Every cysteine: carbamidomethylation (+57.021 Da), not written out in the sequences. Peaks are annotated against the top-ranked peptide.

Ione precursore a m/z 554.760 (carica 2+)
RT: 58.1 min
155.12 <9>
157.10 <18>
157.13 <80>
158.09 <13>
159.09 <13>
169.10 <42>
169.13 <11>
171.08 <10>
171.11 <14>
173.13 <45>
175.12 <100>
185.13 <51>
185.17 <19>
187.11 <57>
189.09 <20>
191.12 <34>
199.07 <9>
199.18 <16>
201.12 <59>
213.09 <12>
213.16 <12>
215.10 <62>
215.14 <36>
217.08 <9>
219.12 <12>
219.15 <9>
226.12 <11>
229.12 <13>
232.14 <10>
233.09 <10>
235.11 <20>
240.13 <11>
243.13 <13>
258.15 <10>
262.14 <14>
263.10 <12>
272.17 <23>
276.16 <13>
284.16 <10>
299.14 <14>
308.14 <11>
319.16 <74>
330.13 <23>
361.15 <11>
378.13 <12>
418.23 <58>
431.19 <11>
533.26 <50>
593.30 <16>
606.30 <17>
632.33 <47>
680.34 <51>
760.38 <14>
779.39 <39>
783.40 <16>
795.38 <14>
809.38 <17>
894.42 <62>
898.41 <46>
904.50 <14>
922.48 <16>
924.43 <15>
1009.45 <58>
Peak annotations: 262.14 y2; 319.16 y3; 418.23 y4; 533.26 y5; 632.33 y6; 779.39 y7; 894.42 y8; 1009.45 y9; 215.10 b2; 330.13 b3; 187.11 a2; 378.13 internal DDF
Top candidate: VDDFVDVGDK (confidence 0.99)
Mods: none; Formula: C48H73N11O19; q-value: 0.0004; Protein: Gamma carbonic anhydrase family protein (THAPSDRAFT_31046, B8BQV4); Position in protein: 98-107; Order not shown by the fragments: D9-K10

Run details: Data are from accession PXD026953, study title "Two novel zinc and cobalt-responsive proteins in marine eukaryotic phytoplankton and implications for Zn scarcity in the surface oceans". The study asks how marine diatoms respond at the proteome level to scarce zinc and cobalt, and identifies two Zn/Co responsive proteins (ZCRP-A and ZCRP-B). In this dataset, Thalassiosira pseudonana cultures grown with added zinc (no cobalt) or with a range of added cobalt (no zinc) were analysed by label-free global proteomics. Sample details: organism: Thalassiosira pseudonana; strain: CCMP1335; material: whole cells; treatment: cobalt added (no zinc); time: log phase; medium: EDTA-buffered trace metal seawater medium. Proteins were subjected to digestion with trypsin. Which instrument? Q Exactive.